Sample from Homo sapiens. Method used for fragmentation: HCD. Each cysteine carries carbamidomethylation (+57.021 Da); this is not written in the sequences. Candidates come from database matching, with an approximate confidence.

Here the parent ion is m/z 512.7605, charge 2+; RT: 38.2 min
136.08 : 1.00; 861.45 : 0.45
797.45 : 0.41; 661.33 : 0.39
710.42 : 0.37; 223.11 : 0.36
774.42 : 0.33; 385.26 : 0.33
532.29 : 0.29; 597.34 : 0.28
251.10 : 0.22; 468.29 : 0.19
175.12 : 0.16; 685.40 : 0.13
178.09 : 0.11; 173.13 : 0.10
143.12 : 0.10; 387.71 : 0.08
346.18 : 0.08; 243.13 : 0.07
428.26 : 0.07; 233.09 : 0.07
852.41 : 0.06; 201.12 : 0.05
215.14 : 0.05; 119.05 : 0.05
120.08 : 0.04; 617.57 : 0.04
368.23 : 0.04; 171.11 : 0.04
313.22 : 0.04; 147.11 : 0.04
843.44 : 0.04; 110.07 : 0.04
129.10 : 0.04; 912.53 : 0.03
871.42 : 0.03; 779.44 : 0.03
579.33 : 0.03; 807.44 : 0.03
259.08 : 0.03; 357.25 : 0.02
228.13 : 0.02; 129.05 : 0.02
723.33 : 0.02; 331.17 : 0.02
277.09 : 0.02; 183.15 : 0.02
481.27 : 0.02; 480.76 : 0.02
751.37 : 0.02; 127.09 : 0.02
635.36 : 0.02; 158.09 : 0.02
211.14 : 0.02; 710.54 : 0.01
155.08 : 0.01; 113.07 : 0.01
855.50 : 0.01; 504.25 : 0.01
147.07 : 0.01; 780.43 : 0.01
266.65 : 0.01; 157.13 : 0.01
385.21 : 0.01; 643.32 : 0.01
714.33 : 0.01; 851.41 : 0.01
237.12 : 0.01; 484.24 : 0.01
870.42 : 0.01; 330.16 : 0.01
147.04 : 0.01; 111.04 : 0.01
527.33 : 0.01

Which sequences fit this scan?
YSLEM(ox)PIR 0.99

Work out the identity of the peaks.
136.08	imm. Y
158.09	y1-NH3
173.13	internal SL-CO
175.12	y1
183.15	internal PI-CO
201.12	internal SL
211.14	internal PI
215.14	internal LE-CO
223.11	a2
233.09	b2-H2O
243.13	internal LE
251.10	b2
259.08	internal EM(ox)-H2O
266.65	y4²⁺
277.09	internal EM(ox)
330.16	internal SLE
331.17	y5²⁺
346.18	b3-H2O
368.23	y3-NH3
385.26	y3
387.71	y6²⁺
468.29	y4-CH4SO
480.76	prec-CH4SO²⁺
504.25	prec-NH3²⁺
532.29	y4
597.34	y5-CH4SO
643.32	y5-H2O
661.33	y5
710.42	y6-CH4SO
774.42	y6
797.45	y7-CH4SO
843.44	y7-H2O
861.45	y7

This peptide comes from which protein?
Trafficking protein particle complex subunit 4 (TRAPPC4, Q9Y296), residues 187 to 194.

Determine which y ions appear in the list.
y1, y3, y4, y5, y6 and y7.

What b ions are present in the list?
b2.

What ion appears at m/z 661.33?
That's y5 at m/z 661.33, in other words the last 5 residues (EMPIR), charge 1+.